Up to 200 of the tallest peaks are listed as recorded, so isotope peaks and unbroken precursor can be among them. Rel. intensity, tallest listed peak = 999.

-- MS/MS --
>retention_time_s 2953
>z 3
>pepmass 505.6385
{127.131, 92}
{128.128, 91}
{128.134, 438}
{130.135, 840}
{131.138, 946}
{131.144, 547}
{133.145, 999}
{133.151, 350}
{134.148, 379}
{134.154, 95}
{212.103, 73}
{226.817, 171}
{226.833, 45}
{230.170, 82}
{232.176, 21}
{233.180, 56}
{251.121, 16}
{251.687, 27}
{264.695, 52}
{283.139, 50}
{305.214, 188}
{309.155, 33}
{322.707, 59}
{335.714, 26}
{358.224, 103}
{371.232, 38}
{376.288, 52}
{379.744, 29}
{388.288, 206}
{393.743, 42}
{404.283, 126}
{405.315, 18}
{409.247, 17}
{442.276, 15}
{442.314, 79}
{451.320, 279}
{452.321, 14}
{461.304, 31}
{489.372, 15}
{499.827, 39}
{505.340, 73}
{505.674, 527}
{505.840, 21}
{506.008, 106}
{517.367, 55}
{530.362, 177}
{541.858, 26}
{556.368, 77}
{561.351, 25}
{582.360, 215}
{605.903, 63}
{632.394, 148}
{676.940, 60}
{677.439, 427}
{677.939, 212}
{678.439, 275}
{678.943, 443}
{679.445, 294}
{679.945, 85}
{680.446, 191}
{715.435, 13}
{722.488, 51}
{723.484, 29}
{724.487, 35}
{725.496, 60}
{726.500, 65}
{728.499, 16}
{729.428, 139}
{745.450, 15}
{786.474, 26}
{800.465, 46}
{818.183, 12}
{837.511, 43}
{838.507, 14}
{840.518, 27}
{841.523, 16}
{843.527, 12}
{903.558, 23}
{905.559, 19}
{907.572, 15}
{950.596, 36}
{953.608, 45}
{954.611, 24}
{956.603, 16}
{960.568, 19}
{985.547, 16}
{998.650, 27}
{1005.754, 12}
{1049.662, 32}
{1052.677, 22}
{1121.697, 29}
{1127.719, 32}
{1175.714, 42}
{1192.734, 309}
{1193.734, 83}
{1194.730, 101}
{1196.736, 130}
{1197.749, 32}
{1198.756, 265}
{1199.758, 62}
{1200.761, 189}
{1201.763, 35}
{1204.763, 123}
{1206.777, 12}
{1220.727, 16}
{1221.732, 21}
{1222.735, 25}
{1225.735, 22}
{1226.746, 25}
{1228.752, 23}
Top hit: K(tmtpro)PNAAFMK(tmtpro) (fairly high)
PTMs: a TMTpro tag on K1 and a TMTpro tag on K8
Formula: C57[13C]14H117N13[15N]4O16S
Calculated mass: 1513.8936 Da
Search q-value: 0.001
Protein: DM2 domain-containing protein (Bd1337, Q6MNC2)
Taxon: Bdellovibrio bacteriovorus
Fragment assignments:
127.13: tag reporter
128.13: tag reporter
128.13: tag reporter
130.14: tag reporter
131.14: tag reporter
131.14: tag reporter
133.15: tag reporter
133.15: tag reporter
134.15: tag reporter
134.15: tag reporter
305.21: whole tag
322.71: b(3)++
358.22: b(4)++
393.74: b(5)++
405.32: a(1)+
451.32: y(1)+
452.32: y(1)+ isotope
530.36: b(2)+
582.36: y(2)+
715.44: b(4)+
729.43: y(3)+
786.47: b(5)+
800.47: y(4)+
985.55: y(6)+

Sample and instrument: Cleavage enzyme: trypsin. Acquisition instrument: Orbitrap Fusion Lumos.